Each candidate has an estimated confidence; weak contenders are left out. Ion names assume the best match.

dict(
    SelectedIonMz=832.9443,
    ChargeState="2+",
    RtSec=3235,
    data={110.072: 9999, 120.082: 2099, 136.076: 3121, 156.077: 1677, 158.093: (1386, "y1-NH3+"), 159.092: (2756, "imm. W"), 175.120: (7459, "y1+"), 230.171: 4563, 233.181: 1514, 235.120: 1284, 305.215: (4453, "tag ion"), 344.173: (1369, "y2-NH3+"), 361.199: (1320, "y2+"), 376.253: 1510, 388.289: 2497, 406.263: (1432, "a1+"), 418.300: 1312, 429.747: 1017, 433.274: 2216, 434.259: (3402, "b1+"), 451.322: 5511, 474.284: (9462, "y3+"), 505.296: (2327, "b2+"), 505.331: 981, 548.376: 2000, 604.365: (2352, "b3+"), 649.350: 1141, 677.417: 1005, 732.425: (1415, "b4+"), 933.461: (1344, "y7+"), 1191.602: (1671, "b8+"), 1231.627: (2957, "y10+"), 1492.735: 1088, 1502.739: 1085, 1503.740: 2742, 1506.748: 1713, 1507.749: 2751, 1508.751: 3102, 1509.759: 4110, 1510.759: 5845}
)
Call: (tmtpro)-EAVQGTWDLWR, probability 99%
Formula: C70[13C]7H114N18[15N]2O21
Precursor error: +5.9 ppm
Matched intensity: 41%
Backbone bonds with an ion: 7 of 10
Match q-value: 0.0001
Taxon: Mus musculus
Neutral mass: 1663.874 Da

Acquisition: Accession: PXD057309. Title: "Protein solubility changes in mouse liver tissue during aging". The sample originates from Mus musculus. Recorded for this sample: run type: fraction series; material: liver; fraction: 48. The proteins had been digested by trypsin. Spectra from Orbitrap Exploris 480, fragmentation method HCD.